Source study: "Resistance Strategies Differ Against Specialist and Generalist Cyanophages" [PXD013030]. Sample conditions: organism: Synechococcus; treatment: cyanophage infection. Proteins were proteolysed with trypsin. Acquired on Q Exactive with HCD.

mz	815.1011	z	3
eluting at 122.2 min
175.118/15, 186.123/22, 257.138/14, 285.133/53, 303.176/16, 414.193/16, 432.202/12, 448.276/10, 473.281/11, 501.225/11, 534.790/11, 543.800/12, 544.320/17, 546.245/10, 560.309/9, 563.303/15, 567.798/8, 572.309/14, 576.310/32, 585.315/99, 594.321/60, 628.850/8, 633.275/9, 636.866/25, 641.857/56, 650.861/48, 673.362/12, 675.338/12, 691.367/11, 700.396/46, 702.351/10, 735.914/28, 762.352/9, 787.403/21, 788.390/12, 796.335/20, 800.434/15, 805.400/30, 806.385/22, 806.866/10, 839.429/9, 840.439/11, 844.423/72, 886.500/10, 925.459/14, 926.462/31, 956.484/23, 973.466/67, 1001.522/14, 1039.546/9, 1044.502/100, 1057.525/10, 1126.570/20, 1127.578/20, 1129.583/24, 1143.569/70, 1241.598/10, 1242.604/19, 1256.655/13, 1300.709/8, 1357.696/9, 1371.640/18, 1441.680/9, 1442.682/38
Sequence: RVTINK(cam)DTTTIVAEGNEAAVGAR (45%); alternatively RVTINKD(cam)TTTIVAEGNEAAVGAR (10%); alternatively (cam)-RVTINKDTTTIVAEGNEAAVGAR (5%)
Assignments, assuming the first:
175.118/15 y1, 186.123/22 ?, 257.138/14 ?, 285.133/53 ?, 303.176/16 y3, 414.193/16 ?, 432.202/12 ?, 448.276/10 ?, 473.281/11 y5, 501.225/11 ?, 534.790/11 b9-H2O²⁺, 543.800/12 b9²⁺, 544.320/17 y6, 546.245/10 ?, 560.309/9 ?, 563.303/15 ?, 567.798/8 ?, 572.309/14 ?, 576.310/32 ?, 585.315/99 b10-H2O²⁺, 594.321/60 b10²⁺, 628.850/8 ?, 633.275/9 ?, 636.866/25 ?, 641.857/56 b11-H2O²⁺, 650.861/48 b11²⁺, 673.362/12 y7, 675.338/12 ?, 691.367/11 ?, 700.396/46 b12²⁺, 702.351/10 ?, 735.914/28 b13²⁺, 762.352/9 ?, 787.403/21 y8, 788.390/12 ?, 796.335/20 ?, 800.434/15 b14²⁺, 805.400/30 ?, 806.385/22 ?, 806.866/10 ?, 839.429/9 ?, 840.439/11 ?, 844.423/72 y9, 886.500/10 ?, 925.459/14 ?, 926.462/31 ?, 956.484/23 ?, 973.466/67 y10, 1001.522/14 ?, 1039.546/9 ?, 1044.502/100 y11, 1057.525/10 ?, 1126.570/20 ?, 1127.578/20 ?, 1129.583/24 ?, 1143.569/70 y12, 1241.598/10 ?, 1242.604/19 ?, 1256.655/13 y13, 1300.709/8 b11, 1357.696/9 y14, 1371.640/18 ?, 1441.680/9 ?, 1442.682/38 ?